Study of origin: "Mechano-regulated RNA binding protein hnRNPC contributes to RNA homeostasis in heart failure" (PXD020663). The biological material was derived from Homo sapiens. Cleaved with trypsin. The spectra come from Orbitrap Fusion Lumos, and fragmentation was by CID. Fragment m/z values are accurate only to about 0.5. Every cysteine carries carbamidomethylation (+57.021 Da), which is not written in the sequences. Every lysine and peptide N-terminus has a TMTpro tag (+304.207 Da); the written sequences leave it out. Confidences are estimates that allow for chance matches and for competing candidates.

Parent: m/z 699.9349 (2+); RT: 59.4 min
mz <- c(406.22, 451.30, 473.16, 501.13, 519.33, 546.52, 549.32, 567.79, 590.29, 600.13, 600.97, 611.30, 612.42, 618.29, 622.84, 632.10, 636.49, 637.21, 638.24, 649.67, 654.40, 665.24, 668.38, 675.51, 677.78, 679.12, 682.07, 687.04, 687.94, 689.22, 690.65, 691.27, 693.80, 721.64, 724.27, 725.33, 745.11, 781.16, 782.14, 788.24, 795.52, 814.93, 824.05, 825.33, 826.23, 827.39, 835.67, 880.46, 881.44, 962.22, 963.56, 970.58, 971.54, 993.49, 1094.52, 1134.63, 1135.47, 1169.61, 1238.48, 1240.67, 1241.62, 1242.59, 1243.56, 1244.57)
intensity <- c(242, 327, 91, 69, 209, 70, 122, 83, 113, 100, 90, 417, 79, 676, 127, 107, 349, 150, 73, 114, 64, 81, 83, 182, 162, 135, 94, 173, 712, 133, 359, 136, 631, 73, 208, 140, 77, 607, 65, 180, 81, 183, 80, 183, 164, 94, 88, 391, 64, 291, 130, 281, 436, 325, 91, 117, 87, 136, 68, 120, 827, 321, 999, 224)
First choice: TLVGLCK, probability 0.99
Calculated mass: 1397.8562 Da
Intensity explained: 32%
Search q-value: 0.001
Protein's organism: Homo sapiens
Measured neutral mass: 1397.855 Da
Explained peaks: {"b1": 406.22, "y1": 451.30, "b2-H2O": 501.13, "b2": 519.33, "a3": 590.29, "y2": 611.30, "y2 M+1": 612.42, "b3": 618.29, "b4": 675.51, "precursor-H2O^2": 690.65, "y3": 724.27, "y4": 781.16, "y4 M+1": 782.14, "y5": 880.46, "y5 M+1": 881.44, "y6": 993.49}